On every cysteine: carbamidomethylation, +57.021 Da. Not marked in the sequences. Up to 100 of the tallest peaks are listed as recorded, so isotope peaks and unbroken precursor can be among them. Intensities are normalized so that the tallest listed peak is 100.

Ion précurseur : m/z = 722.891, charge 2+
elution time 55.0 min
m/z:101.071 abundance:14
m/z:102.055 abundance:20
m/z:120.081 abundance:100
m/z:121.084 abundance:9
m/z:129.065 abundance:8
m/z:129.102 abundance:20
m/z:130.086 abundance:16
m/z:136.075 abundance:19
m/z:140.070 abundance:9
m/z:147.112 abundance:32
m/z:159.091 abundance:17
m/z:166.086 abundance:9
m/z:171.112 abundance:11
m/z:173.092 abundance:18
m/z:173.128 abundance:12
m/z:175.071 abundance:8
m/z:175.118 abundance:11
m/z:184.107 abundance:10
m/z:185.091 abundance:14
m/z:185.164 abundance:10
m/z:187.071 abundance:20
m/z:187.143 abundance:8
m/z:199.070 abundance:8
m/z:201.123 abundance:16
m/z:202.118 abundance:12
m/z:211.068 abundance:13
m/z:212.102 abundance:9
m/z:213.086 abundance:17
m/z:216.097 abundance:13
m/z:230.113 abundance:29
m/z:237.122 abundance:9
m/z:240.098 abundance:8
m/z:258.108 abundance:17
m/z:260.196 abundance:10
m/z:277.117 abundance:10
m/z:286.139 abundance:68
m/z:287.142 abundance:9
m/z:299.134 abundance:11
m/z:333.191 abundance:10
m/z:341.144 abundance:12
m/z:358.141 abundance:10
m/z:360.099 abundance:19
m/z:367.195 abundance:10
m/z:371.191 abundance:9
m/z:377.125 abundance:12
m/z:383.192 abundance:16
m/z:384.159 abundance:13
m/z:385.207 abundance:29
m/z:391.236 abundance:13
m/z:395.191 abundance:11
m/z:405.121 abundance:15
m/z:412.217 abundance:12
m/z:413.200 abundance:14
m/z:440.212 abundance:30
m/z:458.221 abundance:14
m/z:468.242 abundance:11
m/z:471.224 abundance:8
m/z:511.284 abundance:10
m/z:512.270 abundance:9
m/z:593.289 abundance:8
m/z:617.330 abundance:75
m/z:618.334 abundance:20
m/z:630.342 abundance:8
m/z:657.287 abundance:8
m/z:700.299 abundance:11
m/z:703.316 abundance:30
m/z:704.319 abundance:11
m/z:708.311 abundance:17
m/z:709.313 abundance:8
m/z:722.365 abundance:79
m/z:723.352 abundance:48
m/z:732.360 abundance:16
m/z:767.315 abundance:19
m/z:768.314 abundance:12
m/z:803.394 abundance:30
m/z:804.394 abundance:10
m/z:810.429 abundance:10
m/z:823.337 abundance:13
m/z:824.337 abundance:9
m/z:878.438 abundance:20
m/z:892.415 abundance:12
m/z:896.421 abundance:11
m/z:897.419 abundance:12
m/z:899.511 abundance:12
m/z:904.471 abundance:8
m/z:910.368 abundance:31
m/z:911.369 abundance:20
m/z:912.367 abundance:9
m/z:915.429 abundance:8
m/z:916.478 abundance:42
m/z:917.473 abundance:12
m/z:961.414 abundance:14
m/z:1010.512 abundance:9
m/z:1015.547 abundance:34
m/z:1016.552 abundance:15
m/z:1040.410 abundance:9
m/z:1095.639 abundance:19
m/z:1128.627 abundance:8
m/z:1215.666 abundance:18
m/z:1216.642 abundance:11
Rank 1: QTSIVIADPEMIK
Certainty: 0.99
Mods: none; Bond coverage: 10 of 12; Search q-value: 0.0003; Protein match: Cytochrome P450 3A29-like (LOC116297188, A0A6P8I119); Location: 84-96
Peak annotations: 147.112 y1; 260.196 y2; 391.236 y3; 617.330 y5; 732.360 y6; 803.394 y7; 916.478 y8; 1015.547 y9; 1128.627 y10; 1215.666 y11; 230.113 b2; 129.102 y1-H2O; 130.086 y1-NH3; 212.102 b2-H2O; 213.086 b2-NH3; 299.134 b3-H2O; 412.217 b4-H2O; 413.200 b4-NH3; 511.284 b5-H2O; 512.270 b5-NH3; 810.429 b8-H2O; 101.071 a1; 202.118 a2; 358.141 internal PEM; 471.224 internal PEMI; 102.055 imm. E; 618.334 y5 isotope; 804.394 y7 isotope; 1016.552 y9 isotope

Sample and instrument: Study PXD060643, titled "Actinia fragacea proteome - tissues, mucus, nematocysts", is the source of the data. Material from Actinia fragacea was analysed. Conditions of this sample: material: nematocysts; extract: SDT buffer protein extract, trypsin digest. Enzyme: trypsin. Mass spectrometer used: Q Exactive HF.